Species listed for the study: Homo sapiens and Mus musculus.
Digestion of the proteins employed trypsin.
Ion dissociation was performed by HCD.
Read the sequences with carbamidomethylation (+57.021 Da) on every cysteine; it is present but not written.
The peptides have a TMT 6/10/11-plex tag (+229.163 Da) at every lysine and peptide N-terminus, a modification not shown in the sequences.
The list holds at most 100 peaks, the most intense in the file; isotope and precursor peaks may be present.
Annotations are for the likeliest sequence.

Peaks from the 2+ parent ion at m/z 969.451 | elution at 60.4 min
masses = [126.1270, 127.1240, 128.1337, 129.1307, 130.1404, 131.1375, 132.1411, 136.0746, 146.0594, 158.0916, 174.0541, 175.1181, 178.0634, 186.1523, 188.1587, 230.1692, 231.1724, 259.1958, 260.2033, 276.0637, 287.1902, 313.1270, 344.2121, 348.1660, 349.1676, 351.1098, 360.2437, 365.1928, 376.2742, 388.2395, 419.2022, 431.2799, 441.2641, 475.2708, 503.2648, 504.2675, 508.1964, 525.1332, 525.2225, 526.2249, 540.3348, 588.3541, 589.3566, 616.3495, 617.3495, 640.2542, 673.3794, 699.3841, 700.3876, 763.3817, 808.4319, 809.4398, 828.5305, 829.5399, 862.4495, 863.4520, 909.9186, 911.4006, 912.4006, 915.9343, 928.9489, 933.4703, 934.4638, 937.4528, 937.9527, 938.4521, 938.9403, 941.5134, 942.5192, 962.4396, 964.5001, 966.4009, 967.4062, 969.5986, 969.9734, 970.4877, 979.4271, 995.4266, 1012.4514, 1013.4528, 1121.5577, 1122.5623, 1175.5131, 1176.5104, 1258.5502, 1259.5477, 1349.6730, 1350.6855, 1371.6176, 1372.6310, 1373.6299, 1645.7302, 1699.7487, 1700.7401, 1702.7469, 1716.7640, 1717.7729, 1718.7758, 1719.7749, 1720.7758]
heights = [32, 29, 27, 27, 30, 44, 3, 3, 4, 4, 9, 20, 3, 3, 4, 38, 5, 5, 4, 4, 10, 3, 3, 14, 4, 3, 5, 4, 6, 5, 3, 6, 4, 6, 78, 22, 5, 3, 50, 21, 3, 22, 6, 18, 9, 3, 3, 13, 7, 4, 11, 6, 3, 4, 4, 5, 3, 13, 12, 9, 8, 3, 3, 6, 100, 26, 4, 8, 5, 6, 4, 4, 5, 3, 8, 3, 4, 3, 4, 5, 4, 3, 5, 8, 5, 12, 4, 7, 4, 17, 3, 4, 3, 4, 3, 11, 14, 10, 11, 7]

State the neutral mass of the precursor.
1936.887 Da, which is the difference m/z − 1.00728 multiplied by 2.

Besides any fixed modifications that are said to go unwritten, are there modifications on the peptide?
Yes, it carries oxidation on M5 and oxidation to kynurenine on W13.

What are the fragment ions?
175.1181 y1 +R | 365.1928 y2 +W[Trp->Kynurenin] | 525.2225 y3 +C | 640.2542 y4 +D | 911.4006 y7 +GTL | 1012.4514 y8 +T | 1175.5131 y9 +Y | 287.1902 b1 +G | 388.2395 b2 +T | 503.2648 b3 +D | 616.3495 b4 +I | 763.3817 b5 +M[Oxidation] | 158.0916 y1-NH3 | 348.1660 y2-NH3 | 508.1964 y3-NH3 | 995.4266 y8-NH3 | 1258.5502 y10-CH4SO | 699.3841 b5-CH4SO | 862.4495 b6-CH4SO | 1349.6730 b11-CH4SO | 259.1958 a1 | 360.2437 a2 | 475.2708 a3 | 588.3541 a4 | 937.4528 precursor-CH4SO++ | 136.0746 Imm-Y | 230.1692 whole tag | 126.1270 reporter | 127.1240 reporter | 128.1337 reporter | 129.1307 reporter | 130.1404 reporter | 131.1375 reporter | 132.1411 reporter 13C | 231.1724 whole tag 13C | 349.1676 y2-NH3 13C | 504.2675 b3 13C | 526.2249 y3 13C | 589.3566 a4 13C | 617.3495 b4 13C | 700.3876 b5-CH4SO 13C | 863.4520 b6-CH4SO 13C | 912.4006 y7 13C

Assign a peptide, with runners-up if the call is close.
GTDIM[Oxidation]YTGTLDCW[Trp->Kynurenin]R - very likely, 90%

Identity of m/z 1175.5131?
The ion y9 accounts for m/z 1175.5131: the last 9 residues (YTGTLDCWR), charge 1+.

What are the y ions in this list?
y1, y2, y3, y4, y7, y8 and y9.

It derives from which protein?
ADP/ATP translocase 2 (SLC25A5, P05141, Homo sapiens), residues 246 to 259; it is shared, with other genes numbering 1.

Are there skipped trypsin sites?
Zero missed sites.